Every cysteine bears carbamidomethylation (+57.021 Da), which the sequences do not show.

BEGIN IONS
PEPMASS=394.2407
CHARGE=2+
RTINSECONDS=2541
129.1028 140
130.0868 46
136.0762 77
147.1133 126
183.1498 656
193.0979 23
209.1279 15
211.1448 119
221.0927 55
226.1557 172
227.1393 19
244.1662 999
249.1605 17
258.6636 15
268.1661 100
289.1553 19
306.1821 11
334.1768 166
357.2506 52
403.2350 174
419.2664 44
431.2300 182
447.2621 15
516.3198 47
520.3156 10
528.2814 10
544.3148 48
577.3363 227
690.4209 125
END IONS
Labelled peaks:
129.1028 y1-H2O
130.0868 y1-NH3
136.0762 imm Y
147.1133 y1
183.1498 a2
193.0979 int GY-CO
211.1448 b2
221.0927 int GY
226.1557 y2-H2O
227.1393 y2-NH3
244.1662 y2
268.1661 b3
334.1768 int IGY
357.2506 y3
403.2350 a4
431.2300 b4
447.2621 int IGYI
516.3198 a5
520.3156 y4
544.3148 b5
577.3363 y5
690.4209 y6
Putative peptide: PIGYIPK, probability 0.99
Calculated monoisotopic mass: 786.4640 Da; Matched intensity: 96%; Cleavages seen: 6 of 6; Protein's organism: Homo sapiens; Neutral mass: 786.467 Da; Order not fixed by the main ion series: none

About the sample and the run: The biological material was derived from Homo sapiens. Enzyme used for proteolysis: trypsin. Peptides were fragmented with HCD and the spectra were recorded on Q Exactive.